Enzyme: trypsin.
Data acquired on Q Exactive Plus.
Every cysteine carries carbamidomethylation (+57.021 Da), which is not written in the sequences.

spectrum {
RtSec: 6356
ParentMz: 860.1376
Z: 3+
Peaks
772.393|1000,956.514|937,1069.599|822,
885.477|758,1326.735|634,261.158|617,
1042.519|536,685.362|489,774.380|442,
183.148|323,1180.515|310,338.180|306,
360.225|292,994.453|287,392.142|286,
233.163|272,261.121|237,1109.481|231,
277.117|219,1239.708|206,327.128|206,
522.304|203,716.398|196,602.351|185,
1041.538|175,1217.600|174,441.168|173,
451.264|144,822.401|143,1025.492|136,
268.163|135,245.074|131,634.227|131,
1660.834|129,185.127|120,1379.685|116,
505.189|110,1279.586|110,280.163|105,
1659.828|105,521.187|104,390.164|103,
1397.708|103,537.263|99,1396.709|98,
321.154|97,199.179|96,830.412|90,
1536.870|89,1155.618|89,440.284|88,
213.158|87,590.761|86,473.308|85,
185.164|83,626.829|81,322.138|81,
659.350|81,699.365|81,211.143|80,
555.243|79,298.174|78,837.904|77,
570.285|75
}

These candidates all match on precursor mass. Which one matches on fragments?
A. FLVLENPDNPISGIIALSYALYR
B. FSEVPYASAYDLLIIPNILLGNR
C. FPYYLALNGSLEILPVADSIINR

A: FLVLENPDNPISGIIALSYALYR. Matched fragment ions of the b and y series: 18 for A, 0 for B and 1 for C.

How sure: 99%
Annotation: y2 (338.180) | y3 (451.264) | y4 (522.304) | y5 (685.362) | y6 (772.393) | y7 (885.477) | y8 (956.514) | y9 (1069.599) | y11 (1239.708) | y12 (1326.735) | y14 (1536.870) | b2 (261.158) | b3 (360.225) | b4 (473.308) | b5 (602.351) | b6 (716.398) | b9 (1042.519) | b13 (1396.709) | y2-NH3 (321.154) | b6-NH3 (699.365) | b9-NH3 (1025.492) | b13-NH3 (1379.685) | a2 (233.163) | internal-PI-CO (183.148) | internal-IA (185.127) | internal-LV-CO (185.164) | internal-PI (211.143) | internal-LV (213.158) | internal-PIS-H2O (280.163) | internal-PIS (298.174) | internal-SYA (322.138) | internal-NPD (327.128) | internal-NPDN (441.168) | internal-PDNPI (537.263) | b13 13C (1397.708)